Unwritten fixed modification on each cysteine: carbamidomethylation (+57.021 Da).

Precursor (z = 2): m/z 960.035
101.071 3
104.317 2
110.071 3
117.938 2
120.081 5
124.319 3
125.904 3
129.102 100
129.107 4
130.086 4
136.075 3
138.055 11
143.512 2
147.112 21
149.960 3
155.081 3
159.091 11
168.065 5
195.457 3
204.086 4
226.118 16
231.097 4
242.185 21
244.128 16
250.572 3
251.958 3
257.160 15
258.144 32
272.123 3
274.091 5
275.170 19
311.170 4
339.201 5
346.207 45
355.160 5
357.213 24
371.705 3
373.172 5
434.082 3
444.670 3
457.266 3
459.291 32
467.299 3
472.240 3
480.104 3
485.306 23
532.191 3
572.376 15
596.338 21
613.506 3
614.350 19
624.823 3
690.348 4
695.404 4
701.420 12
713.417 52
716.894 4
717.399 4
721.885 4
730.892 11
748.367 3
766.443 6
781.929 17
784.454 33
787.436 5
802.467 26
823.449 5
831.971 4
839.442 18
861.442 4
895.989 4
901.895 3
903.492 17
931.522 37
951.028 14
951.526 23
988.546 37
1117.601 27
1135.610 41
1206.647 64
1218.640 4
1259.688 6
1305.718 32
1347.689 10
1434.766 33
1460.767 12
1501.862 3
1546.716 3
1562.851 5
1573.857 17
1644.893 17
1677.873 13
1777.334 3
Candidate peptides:
1. LKDKEVAFWTELLAQK [near certain]
Formula: C90H143N21O25 | Calculated monoisotopic mass: 1918.0564 Da | Bonds covered: 15 of 15 | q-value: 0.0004 | Source protein: Carboxylic ester hydrolase (LOC100050685, A0A9L0SFT5) | Protein's organism: Equus caballus | Precursor neutral mass: 1918.055 Da | Order not shown by the fragments: none
Peak assignments:
- Q immonium, 101.071
- F immonium, 120.081
- y1-H2O, 129.102
- y1-NH3, 130.086
- y1, 147.112
- W immonium, 159.091
- int(TE), 231.097
- b2, 242.185
- int(KD), 244.128
- y2-H2O, 257.160
- y2-NH3, 258.144
- y2, 275.170
- b3-H2O, 339.201
- y3, 346.207
- int(DKE-H2O), 355.160
- b3, 357.213
- int(DKE), 373.172
- int(TELL), 457.266
- y4, 459.291
- b4-H2O, 467.299
- int(DKEV), 472.240
- b4, 485.306
- y5, 572.376
- b5-H2O, 596.338
- b5, 614.350
- b6-H2O, 695.404
- y6, 701.420
- b6, 713.417
- b12-H2O++, 721.885
- b12++, 730.892
- b7-H2O, 766.443
- y13++, 781.929
- b7, 784.454
- b13++, 787.436
- y7, 802.467
- y14++, 839.442
- y15++, 903.492
- b8, 931.522
- precursor-H2O++, 951.028
- precursor-NH3++, 951.526
- y8, 988.546
- b9, 1117.601
- y9, 1135.610
- y10, 1206.647
- b10, 1218.640
- y11, 1305.718
- b11, 1347.689
- y12, 1434.766
- b12, 1460.767
- y13, 1562.851
- b13, 1573.857
- b14, 1644.893
- y14, 1677.873

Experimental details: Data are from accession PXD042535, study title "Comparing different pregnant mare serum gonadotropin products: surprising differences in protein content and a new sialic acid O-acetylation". Taxon: Equus caballus. Recorded for this sample: material: pregnant mare serum gonadotropin product; product: company D. The digestion used trypsin. Instrument = Q Exactive.